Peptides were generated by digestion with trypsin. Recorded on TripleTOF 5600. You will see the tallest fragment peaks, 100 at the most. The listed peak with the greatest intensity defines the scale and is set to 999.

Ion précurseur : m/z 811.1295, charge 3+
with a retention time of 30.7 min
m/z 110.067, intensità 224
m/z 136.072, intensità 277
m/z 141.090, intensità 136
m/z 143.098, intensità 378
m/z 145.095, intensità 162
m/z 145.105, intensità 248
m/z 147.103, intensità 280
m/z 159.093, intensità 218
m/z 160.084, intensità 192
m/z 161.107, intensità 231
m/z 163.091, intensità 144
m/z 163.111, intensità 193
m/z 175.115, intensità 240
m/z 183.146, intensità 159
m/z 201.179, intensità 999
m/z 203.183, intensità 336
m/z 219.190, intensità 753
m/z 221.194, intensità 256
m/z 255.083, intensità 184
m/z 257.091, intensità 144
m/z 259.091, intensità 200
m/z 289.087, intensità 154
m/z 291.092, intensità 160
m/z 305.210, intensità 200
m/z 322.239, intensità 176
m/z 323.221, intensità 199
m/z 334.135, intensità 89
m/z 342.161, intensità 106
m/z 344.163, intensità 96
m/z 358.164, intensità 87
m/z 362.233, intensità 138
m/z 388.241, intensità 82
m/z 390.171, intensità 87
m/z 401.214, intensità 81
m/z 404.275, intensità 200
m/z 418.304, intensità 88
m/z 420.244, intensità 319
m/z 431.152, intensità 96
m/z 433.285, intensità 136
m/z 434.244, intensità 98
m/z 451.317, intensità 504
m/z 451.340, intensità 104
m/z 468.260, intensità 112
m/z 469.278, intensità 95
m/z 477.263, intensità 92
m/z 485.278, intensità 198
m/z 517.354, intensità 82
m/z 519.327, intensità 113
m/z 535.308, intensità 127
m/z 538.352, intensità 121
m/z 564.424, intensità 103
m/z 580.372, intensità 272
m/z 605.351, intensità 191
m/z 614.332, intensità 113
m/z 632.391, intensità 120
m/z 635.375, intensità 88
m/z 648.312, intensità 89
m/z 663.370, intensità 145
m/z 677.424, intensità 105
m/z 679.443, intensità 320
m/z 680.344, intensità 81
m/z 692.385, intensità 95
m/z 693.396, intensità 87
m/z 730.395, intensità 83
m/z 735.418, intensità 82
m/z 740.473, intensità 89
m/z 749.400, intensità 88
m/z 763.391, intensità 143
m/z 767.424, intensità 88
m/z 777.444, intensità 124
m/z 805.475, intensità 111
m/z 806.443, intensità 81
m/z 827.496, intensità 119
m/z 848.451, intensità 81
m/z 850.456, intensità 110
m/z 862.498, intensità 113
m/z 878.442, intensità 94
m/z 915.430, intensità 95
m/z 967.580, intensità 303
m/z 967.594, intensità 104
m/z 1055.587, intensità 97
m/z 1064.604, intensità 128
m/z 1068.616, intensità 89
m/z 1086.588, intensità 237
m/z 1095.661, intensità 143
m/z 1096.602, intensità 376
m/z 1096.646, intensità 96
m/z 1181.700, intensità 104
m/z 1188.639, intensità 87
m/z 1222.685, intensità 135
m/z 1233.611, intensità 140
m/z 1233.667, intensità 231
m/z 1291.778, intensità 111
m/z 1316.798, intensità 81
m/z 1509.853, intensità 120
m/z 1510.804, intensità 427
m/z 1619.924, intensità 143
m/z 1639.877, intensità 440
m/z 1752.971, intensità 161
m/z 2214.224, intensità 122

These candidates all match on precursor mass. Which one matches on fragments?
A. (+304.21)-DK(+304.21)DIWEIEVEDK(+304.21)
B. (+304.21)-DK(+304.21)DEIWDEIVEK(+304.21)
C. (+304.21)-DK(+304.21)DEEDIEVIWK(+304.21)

B
Count the b and y ions that match: 3 for A, 9 for B and 4 for C.

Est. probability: 99%
What each peak is: 159.093 (imm. W) | 388.241 (y4-17^2) | 420.244 (b1) | 451.317 (y1) | 580.372 (y2) | 605.351 (b5^2) | 679.443 (y3) | 967.580 (b3) | 1096.602 (b4) | 1222.685 (y7) | 1510.804 (b7) | 1639.877 (b8) | 1752.971 (b9)